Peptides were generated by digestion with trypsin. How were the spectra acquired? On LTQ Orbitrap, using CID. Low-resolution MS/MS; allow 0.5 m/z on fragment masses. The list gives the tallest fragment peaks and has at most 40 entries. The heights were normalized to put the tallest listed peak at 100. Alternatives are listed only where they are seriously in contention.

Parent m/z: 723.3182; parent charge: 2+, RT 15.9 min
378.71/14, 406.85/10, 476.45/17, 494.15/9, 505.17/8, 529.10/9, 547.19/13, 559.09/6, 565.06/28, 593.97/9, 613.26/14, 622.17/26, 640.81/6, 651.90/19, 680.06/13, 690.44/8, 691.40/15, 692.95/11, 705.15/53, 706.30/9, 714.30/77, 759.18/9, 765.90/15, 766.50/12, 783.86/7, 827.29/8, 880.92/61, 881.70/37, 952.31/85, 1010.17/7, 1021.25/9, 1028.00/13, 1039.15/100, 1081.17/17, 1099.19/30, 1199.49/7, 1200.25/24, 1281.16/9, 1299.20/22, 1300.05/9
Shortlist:
1. DAGFSSDM[+15.9949]NSATVK, 99%
Calculated mass: 1444.6140 Da; Error: +5.4 ppm; Matched intensity: 38%; Bond coverage: 8 of 13; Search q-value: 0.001; Neutral mass: 1444.622 Da
Annotated peaks: [(505.17, "y5"), (880.92, "y8"), (565.06, "b6"), (680.06, "b7"), (827.29, "b8"), (1028.00, "b10"), (1099.19, "b11"), (1200.25, "b12"), (1299.20, "b13"), (547.19, "b6-H2O"), (1010.17, "b10-H2O"), (1081.17, "b11-H2O"), (714.30, "prec-H2O 2+"), (1300.05, "b13 isotope")]